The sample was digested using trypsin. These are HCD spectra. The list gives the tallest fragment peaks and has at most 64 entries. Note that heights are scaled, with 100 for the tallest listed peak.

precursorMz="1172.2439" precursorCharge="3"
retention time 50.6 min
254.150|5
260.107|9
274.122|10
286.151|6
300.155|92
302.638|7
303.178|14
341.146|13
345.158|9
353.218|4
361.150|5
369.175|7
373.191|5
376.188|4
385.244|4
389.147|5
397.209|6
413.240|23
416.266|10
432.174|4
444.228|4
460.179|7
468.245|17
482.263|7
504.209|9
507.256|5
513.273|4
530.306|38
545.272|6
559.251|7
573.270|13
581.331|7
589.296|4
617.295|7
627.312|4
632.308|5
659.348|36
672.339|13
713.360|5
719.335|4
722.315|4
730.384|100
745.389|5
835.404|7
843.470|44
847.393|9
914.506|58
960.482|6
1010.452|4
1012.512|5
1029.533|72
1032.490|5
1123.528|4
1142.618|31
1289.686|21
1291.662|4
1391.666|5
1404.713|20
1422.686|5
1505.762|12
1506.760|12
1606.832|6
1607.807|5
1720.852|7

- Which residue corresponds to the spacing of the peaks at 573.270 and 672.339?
  Between the peaks lies a gap of 99.069, matching valine (V), for which the residue mass is 99.068.

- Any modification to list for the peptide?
  Yes. What should be reported: carbamidomethylation on C5.

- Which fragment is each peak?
  303.178 y2, 416.266 y3, 530.306 y4, 659.348 y5, 730.384 y6, 843.470 y7, 914.506 y8, 1029.533 y9, 1142.618 y10, 1289.686 y11, 1404.713 y12, 1505.762 y13, 1720.852 y15, 300.155 b3, 413.240 b4, 573.270 b5, 672.339 b6, 835.404 b7, 286.151 y2-NH3, 513.273 y4-NH3, 713.360 y6-NH3, 1012.512 y9-NH3, 1032.490 b10-H2O, 385.244 a4, 545.272 a5, 260.107 internal-C[Carbamidomethyl]V, 274.122 internal-LC[Carbamidomethyl], 341.146 internal-PDQ, 345.158 internal-ALC[Carbamidomethyl], 373.191 internal-LC[Carbamidomethyl]V, 376.188 internal-DFL, 432.174 internal-NTTD, 444.228 internal-ALC[Carbamidomethyl]V, 504.209 internal-PDQY, 617.295 internal-PDQYL, 1506.760 y13 iso1

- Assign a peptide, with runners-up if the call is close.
  DLALC[Carbamidomethyl]VYGSAKPDQYLNTTDFLDAIAENLQR (99%)

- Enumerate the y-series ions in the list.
  y2, y3, y4, y5, y6, y7, y8, y9, y10, y11, y12, y13 and y15.

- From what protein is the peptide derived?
  Isocitrate dehydrogenase [NADP] (EmuJ_001068500, A0A068YDW6), residues 385 to 415.

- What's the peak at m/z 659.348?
  The ion y5 gives the peak at m/z 659.348; it corresponds to the last 5 residues (ENLQR), charge 1+.

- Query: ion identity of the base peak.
  The ion at m/z 730.384 is y6, corresponding to the last 6 residues (AENLQR), charge 1+.